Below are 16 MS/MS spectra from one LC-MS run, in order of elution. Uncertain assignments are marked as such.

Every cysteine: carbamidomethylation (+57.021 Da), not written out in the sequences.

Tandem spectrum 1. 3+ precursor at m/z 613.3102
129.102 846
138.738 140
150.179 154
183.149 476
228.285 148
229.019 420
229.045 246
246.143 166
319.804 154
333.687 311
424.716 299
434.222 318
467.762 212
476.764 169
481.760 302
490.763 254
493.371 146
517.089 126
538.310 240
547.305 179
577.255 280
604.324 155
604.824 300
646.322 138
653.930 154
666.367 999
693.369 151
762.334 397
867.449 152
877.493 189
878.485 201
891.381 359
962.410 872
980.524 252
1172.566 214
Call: NRPGLQPIAEGQSEEGR (confidence 90%)
Elemental formula: C75H124N26O28
Monoisotopic mass: 1836.9078 Da
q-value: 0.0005
Order taken from the database: N1-L5, P7-I8, G11-Q12, S13-R17
Peak identities:
- 333.687: b6++
- 538.310: b5+
- 577.255: y5+
- 666.367: b6+
- 762.334: y7+
- 891.381: y8+
- 962.410: y9+
- 1172.566: y11+

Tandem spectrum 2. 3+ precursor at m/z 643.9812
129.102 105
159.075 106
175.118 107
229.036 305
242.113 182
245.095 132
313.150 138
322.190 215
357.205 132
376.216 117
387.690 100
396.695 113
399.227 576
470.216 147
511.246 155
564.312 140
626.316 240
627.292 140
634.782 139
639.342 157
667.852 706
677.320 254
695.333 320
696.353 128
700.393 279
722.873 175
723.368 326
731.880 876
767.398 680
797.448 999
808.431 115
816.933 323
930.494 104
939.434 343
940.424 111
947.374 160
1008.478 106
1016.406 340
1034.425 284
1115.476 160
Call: ASYGHSQTDSVPGPAVAASK (confidence 90%)
Elemental formula: C82H128N24O30
Monoisotopic mass: 1928.9228 Da
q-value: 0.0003
Order taken from the database: A1-S2, Y3-D9, S10-V11, P14-V16, A17-K20
Peak identities:
- 129.102: y1-H2O+
- 159.075: b2+
- 322.190: y7++
- 376.216: y4+
- 399.227: y9++
- 700.393: y8+
- 797.448: y9+
- 947.374: b9+
- 1016.406: b10-H2O+
- 1115.476: b11-H2O+
Apparently also in the isolation window: SPGAPTPSPM(ox)VAQGTQTPHRPSTPR (4+), giving y1+ 175.118, b3+ 242.113, b4+ 313.150, b6+ 511.246, b8+ 695.333

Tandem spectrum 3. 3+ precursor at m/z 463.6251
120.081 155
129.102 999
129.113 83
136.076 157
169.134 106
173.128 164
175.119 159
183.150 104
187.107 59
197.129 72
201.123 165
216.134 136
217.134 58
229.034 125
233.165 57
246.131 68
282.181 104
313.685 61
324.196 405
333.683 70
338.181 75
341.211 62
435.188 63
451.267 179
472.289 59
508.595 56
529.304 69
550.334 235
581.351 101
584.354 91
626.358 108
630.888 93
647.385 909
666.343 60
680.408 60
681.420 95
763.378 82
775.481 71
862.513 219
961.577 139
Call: KVSIVSKPVLYR (confidence 99%)
Elemental formula: C65H113N17O16
Monoisotopic mass: 1387.8551 Da
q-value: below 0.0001
Order taken from the database: S3-I4
Peak identities:
- 129.113: immonium R
- 136.076: immonium Y
- 169.134: int PV-CO
- 173.128: int SI-CO
- 175.119: y1+
- 187.107: int VS
- 197.129: int PV
- 201.123: int SI
- 216.134: int SK
- 324.196: y5++
- 338.181: y2+
- 451.267: y3+
- 472.289: y8-H2O++
- 550.334: y4+
- 581.351: y10++
- 630.888: y11++
- 647.385: y5+
- 775.481: y6+
- 862.513: y7+
- 961.577: y8+

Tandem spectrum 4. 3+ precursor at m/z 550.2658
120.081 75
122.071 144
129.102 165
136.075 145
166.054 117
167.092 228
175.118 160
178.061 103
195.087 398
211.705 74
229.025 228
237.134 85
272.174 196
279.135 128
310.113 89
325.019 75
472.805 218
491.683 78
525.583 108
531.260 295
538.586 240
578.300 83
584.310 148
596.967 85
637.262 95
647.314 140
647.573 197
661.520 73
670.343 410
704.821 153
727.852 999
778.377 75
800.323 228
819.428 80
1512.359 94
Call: GHDYERLEAFQQR (confidence 90%)
Elemental formula: C71H105N23O23
Monoisotopic mass: 1647.7754 Da
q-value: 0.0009
Order taken from the database: Y4-L7, E8-A9, F10-Q12
Peak identities:
- 120.081: immonium F
- 136.075: immonium Y
- 167.092: a2+
- 175.118: y1+
- 195.087: b2+
- 310.113: b3+
- 531.260: y12+++
- 578.300: y4+
- 670.343: y10++
- 727.852: y11++
- 778.377: y6+

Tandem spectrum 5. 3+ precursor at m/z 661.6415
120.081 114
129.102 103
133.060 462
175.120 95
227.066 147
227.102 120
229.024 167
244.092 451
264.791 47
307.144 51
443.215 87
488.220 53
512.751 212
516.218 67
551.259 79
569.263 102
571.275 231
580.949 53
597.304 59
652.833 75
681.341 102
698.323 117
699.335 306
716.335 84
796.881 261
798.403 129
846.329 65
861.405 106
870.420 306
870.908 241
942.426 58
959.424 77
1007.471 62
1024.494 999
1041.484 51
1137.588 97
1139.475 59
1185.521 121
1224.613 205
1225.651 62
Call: DQFGSSHSLPEVQQHMR (confidence 99%)
Elemental formula: C83H127N27O28S
Monoisotopic mass: 1981.9065 Da
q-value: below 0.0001
Order taken from the database: D1-Q2, G4-S6, P10-E11, H15-M16
Peak identities:
- 120.081: immonium F
- 175.120: y1+
- 227.066: b2-NH3+
- 227.102: int PE
- 244.092: b2+
- 443.215: y3+
- 512.751: y8++
- 571.275: y4+
- 681.341: y11++
- 698.323: b13-NH3++
- 699.335: y5+
- 716.335: y12-NH3++
- 796.881: y14++
- 798.403: y6+
- 846.329: b8+
- 861.405: y15-H2O++
- 870.420: y15++
- 959.424: b9+
- 1007.471: y8-NH3+
- 1024.494: y8+
- 1137.588: y9+
- 1185.521: b11+
- 1224.613: y10+

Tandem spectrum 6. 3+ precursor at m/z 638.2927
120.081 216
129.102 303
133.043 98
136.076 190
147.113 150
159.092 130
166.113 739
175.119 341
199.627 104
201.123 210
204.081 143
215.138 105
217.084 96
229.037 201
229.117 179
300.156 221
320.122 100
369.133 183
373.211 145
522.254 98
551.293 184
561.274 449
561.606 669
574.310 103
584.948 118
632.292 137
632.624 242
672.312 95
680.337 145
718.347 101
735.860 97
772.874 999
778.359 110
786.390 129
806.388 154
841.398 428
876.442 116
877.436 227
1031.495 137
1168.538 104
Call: CAHGQEELNEWLDRR (confidence 99%)
Elemental formula: C79H121N27O27S
Monoisotopic mass: 1911.8646 Da
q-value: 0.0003
Order taken from the database: G4-Q5, L8-E10, W11-D13
Peak identities:
- 133.043: a1+
- 159.092: immonium W
- 166.113: y2++
- 175.119: y1+
- 201.123: int LD-CO
- 204.081: a2+
- 229.117: int LD
- 369.133: b3+
- 373.211: y5++
- 551.293: y8++
- 561.274: y13+++
- 561.606: y13+++ iso1
- 584.948: y14+++
- 632.292: precursor-H2O+++
- 632.624: precursor-NH3+++
- 680.337: y10++
- 772.874: y12++
- 841.398: y13++

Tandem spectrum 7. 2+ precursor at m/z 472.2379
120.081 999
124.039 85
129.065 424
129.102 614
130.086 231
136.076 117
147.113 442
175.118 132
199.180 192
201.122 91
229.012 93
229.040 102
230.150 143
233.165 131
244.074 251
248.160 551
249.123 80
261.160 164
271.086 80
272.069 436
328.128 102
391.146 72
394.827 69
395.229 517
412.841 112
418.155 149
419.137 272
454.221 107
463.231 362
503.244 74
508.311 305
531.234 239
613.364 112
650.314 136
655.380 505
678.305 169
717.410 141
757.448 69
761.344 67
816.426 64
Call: QCFLFTK (confidence 99%)
Elemental formula: C44H66N10O11S
Monoisotopic mass: 942.4633 Da
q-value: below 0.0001
Order taken from the database: Q1-C2
Peak identities:
- 120.081: immonium F
- 129.102: y1-H2O+
- 130.086: y1-NH3+
- 147.113: y1+
- 230.150: y2-H2O+
- 233.165: int FL-CO
- 248.160: y2+
- 249.123: int FT
- 261.160: int FL
- 271.086: b2-H2O+
- 272.069: b2-NH3+
- 395.229: y3+
- 418.155: b3-H2O+
- 419.137: b3-NH3+
- 463.231: precursor-H2O++
- 508.311: y4+
- 531.234: b4-H2O+
- 655.380: y5+
- 678.305: b5-H2O+

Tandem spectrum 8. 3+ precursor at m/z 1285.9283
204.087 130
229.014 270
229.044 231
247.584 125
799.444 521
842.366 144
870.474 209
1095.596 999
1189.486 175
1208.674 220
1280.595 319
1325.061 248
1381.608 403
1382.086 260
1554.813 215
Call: SPSPSSTAHSYGHSPTTANYGSQTEDLPQAPSGLAAAGR (confidence 60%)
Peak identities:
- 799.444: y9+
- 870.474: y10+
- 1095.596: y12+
- 1208.674: y13+
- 1280.595: y26++

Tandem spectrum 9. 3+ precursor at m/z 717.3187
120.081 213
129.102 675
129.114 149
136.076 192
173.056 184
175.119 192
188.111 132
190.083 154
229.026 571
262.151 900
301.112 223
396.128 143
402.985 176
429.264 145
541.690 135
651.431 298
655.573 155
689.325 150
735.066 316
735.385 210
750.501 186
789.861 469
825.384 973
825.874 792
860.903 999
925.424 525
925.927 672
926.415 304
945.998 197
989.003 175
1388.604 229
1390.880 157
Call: DGQEAAFASYDRFSVEDSR (confidence 90%)
Elemental formula: C91H132N26O35
Monoisotopic mass: 2148.9348 Da
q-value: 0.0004
Order taken from the database: D1-G2, F7-D17
Peak identities:
- 120.081: immonium F
- 129.114: immonium R
- 136.076: immonium Y
- 173.056: b2+
- 175.119: y1+
- 262.151: y2+
- 301.112: b3+
- 789.861: y13++
- 825.384: y14++
- 860.903: y15++
- 925.424: y16++
- 925.927: y16++ iso1

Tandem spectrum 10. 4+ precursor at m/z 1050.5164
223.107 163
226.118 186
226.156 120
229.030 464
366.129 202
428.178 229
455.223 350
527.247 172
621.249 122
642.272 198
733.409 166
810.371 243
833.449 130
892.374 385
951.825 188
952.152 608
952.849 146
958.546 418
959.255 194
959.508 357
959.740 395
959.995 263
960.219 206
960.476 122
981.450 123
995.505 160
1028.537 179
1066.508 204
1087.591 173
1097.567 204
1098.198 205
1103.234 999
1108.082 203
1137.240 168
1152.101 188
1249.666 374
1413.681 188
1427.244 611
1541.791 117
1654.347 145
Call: SYDPSAGDVPQTQPEEPVSPKPSPTFMELEPKPTTSSIK (confidence 90%)
Elemental formula: C185H288N44O65S
Monoisotopic mass: 4198.0304 Da
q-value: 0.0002
Order taken from the database: S1-D3, P4-A6, G7-V9, P10-Q11, T12-Q13, P14-E16, P17-S19, P20-K21, P22-L29, P31-K32, P33-K39
Peak identities:
- 223.107: a2+
- 226.118: int PQ
- 226.156: int PK
- 366.129: b3+
- 428.178: int PSAGD
- 455.223: int PQTQ
- 527.247: int PSAGDV
- 621.249: b6+
- 733.409: y7+
- 833.449: y23+++
- 892.374: b9+
- 951.825: y26+++
- 952.152: y26+++ iso1
- 958.546: y9+
- 995.505: y18++
- 1087.591: y10+
- 1103.234: y30+++
- 1108.082: y20++
- 1249.666: y23++
- 1427.244: y26++
- 1541.791: y28++
- 1654.347: y30++

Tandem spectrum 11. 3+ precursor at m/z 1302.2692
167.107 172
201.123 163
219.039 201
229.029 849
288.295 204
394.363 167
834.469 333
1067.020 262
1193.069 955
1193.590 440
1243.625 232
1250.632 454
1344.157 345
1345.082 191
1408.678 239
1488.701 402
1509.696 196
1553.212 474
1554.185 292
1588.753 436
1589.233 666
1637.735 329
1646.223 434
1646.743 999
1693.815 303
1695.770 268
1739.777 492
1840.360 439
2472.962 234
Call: LLSNSVDAECEGGSTPRPPEDALSGDSDVDTASTVSLR (confidence 90%)
Elemental formula: C158H258N46O67S
Monoisotopic mass: 3903.7916 Da
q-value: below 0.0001
Order taken from the database: L1-S5, G12-S14, P16-D21, A22-L23, S24-D26, S27-D30, T31-R38
Peak identities:
- 201.123: int LS
- 834.469: y8+
- 1193.069: y23++
- 1243.625: y24++
- 1250.632: y12+
- 1344.157: y27++
- 1408.678: y28++
- 1488.701: y29++
- 1509.696: y15+
- 1553.212: y30++
- 1588.753: y31++
- 1637.735: y32-NH3++
- 1646.223: y32++
- 1693.815: y17+
- 1695.770: y33++

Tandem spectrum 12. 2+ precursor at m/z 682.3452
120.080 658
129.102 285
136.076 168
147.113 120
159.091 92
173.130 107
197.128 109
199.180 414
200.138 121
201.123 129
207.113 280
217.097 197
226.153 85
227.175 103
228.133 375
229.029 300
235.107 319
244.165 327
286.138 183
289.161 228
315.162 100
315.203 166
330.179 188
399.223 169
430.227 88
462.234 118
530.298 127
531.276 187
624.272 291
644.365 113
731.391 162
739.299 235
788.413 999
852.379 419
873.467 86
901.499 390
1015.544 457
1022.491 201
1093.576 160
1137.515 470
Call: ILDGLLDGYDNR (confidence 99%)
Elemental formula: C59H94N16O21
Monoisotopic mass: 1362.6779 Da
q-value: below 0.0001
Order taken from the database: G8-D10, N11-R12
Peak identities:
- 136.076: immonium Y
- 199.180: a2+
- 227.175: b2+
- 286.138: int LDG
- 289.161: y2+
- 399.223: b4+
- 624.272: y5+
- 739.299: y6+
- 852.379: y7+
- 1022.491: y9+
- 1137.515: y10+
Apparently also in the isolation window: FSLNLGSITDAPK (2+), giving y1+ 147.113, b2+ 235.107, y2+ 244.165, y3+ 315.203, y4+ 430.227, b4+ 462.234, y5+ 531.276, y6+ 644.365, y7+ 731.391, y8+ 788.413, y9+ 901.499, y10+ 1015.544

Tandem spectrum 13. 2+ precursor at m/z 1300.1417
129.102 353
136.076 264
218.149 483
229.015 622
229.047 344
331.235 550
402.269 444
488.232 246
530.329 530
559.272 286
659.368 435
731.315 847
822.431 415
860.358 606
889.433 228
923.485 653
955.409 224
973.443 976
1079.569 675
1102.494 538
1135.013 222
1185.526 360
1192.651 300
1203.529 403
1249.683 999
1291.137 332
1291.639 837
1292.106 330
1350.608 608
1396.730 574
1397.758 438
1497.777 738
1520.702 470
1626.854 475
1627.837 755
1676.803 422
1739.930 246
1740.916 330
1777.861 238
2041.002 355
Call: KTEEAGDEIETFGLGVTYEQALAK (confidence 99%)
Elemental formula: C114H179N27O42
Monoisotopic mass: 2598.2701 Da
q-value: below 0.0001
Order taken from the database: K1-E4, G6-D7, G15-V16, A23-K24
Peak identities:
- 129.102: y1-H2O+
- 136.076: immonium Y
- 218.149: y2+
- 331.235: y3+
- 402.269: y4+
- 488.232: b4+
- 530.329: y5+
- 559.272: b5+
- 659.368: y6+
- 731.315: b7+
- 822.431: y7+
- 860.358: b8+
- 889.433: b17++
- 923.485: y8+
- 973.443: b9+
- 1079.569: y10+
- 1102.494: b10+
- 1135.013: b21++
- 1185.526: b11-H2O+
- 1192.651: y11+
- 1203.529: b11+
- 1249.683: y12+
- 1291.137: precursor-H2O++
- 1291.639: precursor-NH3++
- 1350.608: b12+
- 1396.730: y13+
- 1497.777: y14+
- 1520.702: b14+
- 1626.854: y15+
- 1676.803: b16+
- 1739.930: y16+
- 1777.861: b17+
- 2041.002: y19+

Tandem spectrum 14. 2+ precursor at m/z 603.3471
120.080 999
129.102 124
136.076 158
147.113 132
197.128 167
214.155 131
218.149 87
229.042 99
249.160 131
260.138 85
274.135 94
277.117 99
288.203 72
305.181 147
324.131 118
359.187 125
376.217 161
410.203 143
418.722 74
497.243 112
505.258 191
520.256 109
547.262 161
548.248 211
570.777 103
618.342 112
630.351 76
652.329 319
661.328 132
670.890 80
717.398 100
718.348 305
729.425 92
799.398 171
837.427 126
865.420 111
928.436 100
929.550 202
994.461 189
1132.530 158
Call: LYSLVNLDLR (confidence 90%)
Elemental formula: C55H92N14O16
Monoisotopic mass: 1204.6816 Da
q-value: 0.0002
Order taken from the database: L1-Y2, S3-L4, N6-D8, L9-R10
Peak identities:
- 136.076: immonium Y
- 249.160: a2+
- 288.203: y2+
- 630.351: y5+
- 729.425: y6+
- 929.550: y8+
Apparently also in the isolation window: QLADHLGFEFFEASAK (3+), giving y1+ 147.113, y2+ 218.149, y3+ 305.181, y4+ 376.217, y5+ 505.258, y6+ 652.329, y7+ 799.398, y8+ 928.436, y10+ 1132.530

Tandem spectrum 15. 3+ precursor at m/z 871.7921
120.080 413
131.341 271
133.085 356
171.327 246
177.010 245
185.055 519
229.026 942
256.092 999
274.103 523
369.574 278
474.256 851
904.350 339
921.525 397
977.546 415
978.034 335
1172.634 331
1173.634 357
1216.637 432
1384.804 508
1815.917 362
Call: DSAASDILLDDIVLTHSLFLPTEK (confidence 60%)
Peak identities:
- 120.080: immonium F
- 185.055: b2-H2O+
- 256.092: b3-H2O+
- 274.103: b3+
- 474.256: y4+
- 977.546: y17++
- 1172.634: y10+
- 1173.634: y10+ iso1
- 1384.804: y12+

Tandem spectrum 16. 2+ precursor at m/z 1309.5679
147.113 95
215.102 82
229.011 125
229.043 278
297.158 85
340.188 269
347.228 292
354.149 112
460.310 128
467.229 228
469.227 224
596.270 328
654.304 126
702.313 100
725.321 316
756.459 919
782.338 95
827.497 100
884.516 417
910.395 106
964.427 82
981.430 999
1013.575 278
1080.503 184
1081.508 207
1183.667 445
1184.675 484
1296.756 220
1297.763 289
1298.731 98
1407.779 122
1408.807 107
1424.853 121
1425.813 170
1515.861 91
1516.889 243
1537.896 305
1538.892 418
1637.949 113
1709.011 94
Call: DVLDCVVDEM(ox)DFSTMELDEALR (confidence 35%); alternatively DVLDCVVDEMDFSTM(ox)ELDEALR (confidence 25%)
Peak identities for the first candidate:
- 215.102: b2+
- 702.313: b6+

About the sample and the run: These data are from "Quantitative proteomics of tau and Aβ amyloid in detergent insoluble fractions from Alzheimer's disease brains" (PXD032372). The origin of the sample is Homo sapiens. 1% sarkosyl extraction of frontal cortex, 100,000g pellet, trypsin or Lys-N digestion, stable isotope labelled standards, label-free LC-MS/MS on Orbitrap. The sample: material: frontal cortex; clinical group: Alzheimer's disease. Digestion of the proteins employed trypsin. Precursors were fragmented using HCD; instrument: Orbitrap Eclipse.